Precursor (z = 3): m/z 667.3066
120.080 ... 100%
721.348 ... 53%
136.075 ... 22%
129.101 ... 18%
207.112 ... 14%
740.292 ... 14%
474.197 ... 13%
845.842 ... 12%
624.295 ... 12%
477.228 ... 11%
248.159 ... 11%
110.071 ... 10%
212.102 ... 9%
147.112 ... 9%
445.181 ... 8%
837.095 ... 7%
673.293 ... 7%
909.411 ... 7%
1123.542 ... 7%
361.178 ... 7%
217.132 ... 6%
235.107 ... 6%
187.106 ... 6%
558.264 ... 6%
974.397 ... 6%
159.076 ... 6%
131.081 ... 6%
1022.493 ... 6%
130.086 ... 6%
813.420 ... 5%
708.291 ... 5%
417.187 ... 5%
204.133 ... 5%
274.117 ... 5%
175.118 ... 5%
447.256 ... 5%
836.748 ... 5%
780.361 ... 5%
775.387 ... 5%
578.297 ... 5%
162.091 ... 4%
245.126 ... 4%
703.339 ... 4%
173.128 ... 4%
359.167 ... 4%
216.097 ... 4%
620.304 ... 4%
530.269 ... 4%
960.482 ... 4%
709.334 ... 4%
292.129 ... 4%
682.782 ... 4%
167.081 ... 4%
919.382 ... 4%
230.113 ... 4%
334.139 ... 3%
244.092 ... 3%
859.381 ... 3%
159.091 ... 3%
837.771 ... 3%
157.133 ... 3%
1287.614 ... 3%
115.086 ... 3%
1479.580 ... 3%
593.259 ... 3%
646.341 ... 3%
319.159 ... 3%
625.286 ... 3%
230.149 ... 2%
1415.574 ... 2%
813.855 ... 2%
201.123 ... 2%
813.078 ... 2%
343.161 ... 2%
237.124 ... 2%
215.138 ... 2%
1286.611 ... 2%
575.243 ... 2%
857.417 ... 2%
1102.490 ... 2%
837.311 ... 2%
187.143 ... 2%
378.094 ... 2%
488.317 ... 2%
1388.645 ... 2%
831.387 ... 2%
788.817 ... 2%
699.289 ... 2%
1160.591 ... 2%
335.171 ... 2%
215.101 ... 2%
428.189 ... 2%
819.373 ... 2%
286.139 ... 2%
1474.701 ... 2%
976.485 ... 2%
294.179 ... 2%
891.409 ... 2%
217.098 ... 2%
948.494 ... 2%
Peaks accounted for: 147.112 y1+ +K; 204.133 y2+ +G; 319.159 y3+ +D; 447.256 y4+ +K; 578.297 y5+ +M; 709.334 y6+ +M; 780.361 y7+ +A; 909.411 y8+ +E; 1022.493 y9+ +L; 1123.542 y10+ +T; 1286.611 y11+ +Y; 1474.701 y13+ +ST; 819.373 y14++ +Y; 235.107 b2+ +FS; 292.129 b3+ +G; 129.101 y1-H2O+; 130.086 y1-NH3+; 187.106 y2-NH3+; 891.409 y8-H2O+; 217.098 b2-H2O+; 274.117 b3-H2O+; 207.112 a2+; 216.097 internal SGA; 120.080 imm(F); 136.075 imm(Y); 1287.614 y11+ 13C
Candidate: FSGAYSTYTLEAMMKDGK (99%)
PTMs: none | Error: -4.4 ppm | Intensity explained: 40% | Backbone bonds with an ion: 15 of 17 | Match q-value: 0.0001

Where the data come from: The digest was prepared with trypsin. Instrument: Orbitrap Exploris 480; fragmentation: HCD.